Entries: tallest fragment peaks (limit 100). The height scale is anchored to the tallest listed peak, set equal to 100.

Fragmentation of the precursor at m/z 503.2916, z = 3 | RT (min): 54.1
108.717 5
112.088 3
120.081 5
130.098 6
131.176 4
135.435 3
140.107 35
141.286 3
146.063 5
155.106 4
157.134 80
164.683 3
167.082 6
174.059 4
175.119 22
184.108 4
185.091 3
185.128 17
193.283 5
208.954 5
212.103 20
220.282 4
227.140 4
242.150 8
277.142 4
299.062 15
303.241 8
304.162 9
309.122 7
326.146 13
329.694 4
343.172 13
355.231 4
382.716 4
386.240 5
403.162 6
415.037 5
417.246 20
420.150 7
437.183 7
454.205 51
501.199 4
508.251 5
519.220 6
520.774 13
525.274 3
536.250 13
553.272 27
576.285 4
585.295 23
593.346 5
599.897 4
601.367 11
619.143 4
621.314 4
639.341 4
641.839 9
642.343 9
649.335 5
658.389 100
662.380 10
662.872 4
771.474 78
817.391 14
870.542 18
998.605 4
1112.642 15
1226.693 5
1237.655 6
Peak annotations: y1 +R (175.12) | y2 +E (304.16) | y3 +I (417.25) | y4 +K[+56.0262] (601.37) | y5 +G (658.39) | y5²⁺ (329.69) | y6 +L (771.47) | y6²⁺ (386.24) | y7 +V (870.54) | y8 +Q (998.61) | y9 +N (1112.64) | y10 +N (1226.69) | y11²⁺ +P (662.38) | b2 +AI (185.13) | a2 (157.13) | int(PN-CO) (184.11) | int(PN) (212.10) | int(GK[+56.0262]) (242.15) | int(PNN) (326.15) | int(PNNQ) (454.21) | int(PNNQV) (553.27) | immonium R-NH3 (112.09)
Sequences that fit: {"AIPNNQVLGK[+56.0262]IER": 0.90}
PTMs: propionylation on K10
Monoisotopic mass: 1506.8518 Da
Mass error: +0.8 ppm
Intensity explained: 62%
Bond coverage: 11 of 12
From protein: Endothelial differentiation-related factor 1 (EDF1, O60869)
Location: 114-126
Organism: Homo sapiens
Measured neutral mass: 1506.853 Da
Residues whose order the peaks leave open: A1-I2

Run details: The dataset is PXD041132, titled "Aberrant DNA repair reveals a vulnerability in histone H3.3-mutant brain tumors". Sample origin: Homo sapiens. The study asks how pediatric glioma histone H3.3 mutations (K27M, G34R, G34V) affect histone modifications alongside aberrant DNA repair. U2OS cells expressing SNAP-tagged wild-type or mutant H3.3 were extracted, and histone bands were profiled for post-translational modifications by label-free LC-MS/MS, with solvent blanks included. Experimental condition: strain: U2OS; material: cells (histone gel bands from total extract). The sample was digested using trypsin. Instrument: Q Exactive HF; fragmentation: HCD.